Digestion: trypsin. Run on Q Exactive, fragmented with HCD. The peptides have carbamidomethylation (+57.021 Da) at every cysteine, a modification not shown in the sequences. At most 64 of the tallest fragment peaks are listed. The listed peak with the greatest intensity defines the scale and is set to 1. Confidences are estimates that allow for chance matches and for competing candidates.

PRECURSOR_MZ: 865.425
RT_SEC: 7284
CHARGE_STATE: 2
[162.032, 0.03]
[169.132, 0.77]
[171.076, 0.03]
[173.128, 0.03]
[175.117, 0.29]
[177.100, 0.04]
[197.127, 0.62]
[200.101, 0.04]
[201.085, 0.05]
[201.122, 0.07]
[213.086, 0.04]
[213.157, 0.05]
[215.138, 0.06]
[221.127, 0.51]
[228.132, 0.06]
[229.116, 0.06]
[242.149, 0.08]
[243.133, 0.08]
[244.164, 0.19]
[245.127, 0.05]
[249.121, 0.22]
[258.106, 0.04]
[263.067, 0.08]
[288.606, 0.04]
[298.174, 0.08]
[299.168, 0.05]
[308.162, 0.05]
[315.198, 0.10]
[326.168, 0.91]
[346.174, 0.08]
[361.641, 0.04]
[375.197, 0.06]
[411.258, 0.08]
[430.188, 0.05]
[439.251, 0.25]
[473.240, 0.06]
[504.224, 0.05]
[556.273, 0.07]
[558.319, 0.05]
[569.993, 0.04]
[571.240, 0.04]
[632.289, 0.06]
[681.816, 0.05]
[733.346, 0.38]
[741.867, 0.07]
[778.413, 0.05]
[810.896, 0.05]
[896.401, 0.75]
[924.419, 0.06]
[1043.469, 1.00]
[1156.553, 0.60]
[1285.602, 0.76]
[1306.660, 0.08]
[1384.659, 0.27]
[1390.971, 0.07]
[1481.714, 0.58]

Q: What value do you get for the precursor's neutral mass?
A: In daltons, 1728.835, from (m/z − 1.00728) × 2.

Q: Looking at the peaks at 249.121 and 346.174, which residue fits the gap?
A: That is a gap of 97.053, so it matches proline (P) (residue mass 97.053).

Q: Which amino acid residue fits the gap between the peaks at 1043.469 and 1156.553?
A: Spacing 113.084 -> leucine or isoleucine (L/I), residue mass 113.084.

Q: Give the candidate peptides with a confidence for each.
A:
1) TFPVEIFYTQEAER | 99%

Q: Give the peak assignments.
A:
  169.132 internal PV-CO
  175.117 y1+
  197.127 internal PV
  201.085 internal EA
  201.122 internal VE-CO
  215.138 internal EI-CO
  221.127 a2+
  229.116 internal VE
  243.133 internal EI
  245.127 internal FP
  249.121 b2+
  258.106 internal QE
  326.168 internal PVE
  346.174 b3+
  375.197 y3+
  430.188 internal TQEA
  439.251 internal PVEI
  556.273 b5-H2O+
  632.289 y5+
  733.346 y6+
  896.401 y7+
  1043.469 y8+
  1156.553 y9+
  1285.602 y10+
  1384.659 y11+
  1481.714 y12+

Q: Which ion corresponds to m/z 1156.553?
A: The ion at m/z 1156.553 is y9+, corresponding to the last 9 residues (IFYTQEAER), charge 1+.

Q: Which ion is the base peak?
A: m/z: 1043.469 | Ion: y8+ | Description: the last 8 residues (FYTQEAER), charge 1+

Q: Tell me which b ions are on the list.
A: b2 and b3.